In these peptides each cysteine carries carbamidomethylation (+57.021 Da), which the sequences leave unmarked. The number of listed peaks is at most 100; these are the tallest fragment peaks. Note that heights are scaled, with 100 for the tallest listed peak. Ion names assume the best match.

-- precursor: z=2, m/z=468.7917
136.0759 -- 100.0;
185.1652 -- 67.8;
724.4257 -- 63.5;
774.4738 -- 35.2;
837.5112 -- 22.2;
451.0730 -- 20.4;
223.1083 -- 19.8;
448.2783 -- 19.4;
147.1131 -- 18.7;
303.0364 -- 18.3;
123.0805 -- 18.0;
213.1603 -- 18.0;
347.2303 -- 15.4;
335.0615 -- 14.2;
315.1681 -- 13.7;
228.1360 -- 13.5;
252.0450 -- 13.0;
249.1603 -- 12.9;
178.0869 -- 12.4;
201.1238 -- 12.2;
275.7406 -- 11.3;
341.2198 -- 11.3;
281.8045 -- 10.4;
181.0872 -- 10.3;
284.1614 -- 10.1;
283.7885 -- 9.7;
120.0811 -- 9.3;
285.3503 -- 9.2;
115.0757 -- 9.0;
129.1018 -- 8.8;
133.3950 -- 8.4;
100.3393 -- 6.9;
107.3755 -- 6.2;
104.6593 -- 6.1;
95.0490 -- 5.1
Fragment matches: 136.08 = immonium Y, 185.17 = a2, 724.43 = y6, 837.51 = y7, 448.28 = y4, 147.11 = y1, 213.16 = b2, 347.23 = y3, 201.12 = internal SI, 129.10 = y1-H2O
Assignment: VLYLTSIK
Conf.: 99%
Modifications: none
Explained intensity: 52%
Backbone bonds with an ion: 5 of 7
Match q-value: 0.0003
Protein: EGF-like domain-containing protein (PBANKA_0819400, A0A509AIH9)
Residues: 503-510
Taxon: Plasmodium berghei

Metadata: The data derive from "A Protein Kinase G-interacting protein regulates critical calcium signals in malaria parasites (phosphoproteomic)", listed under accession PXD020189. The sample material stems from Plasmodium berghei ANKA. Enzyme used for proteolysis: trypsin. Note that the instrument was Orbitrap Fusion Lumos.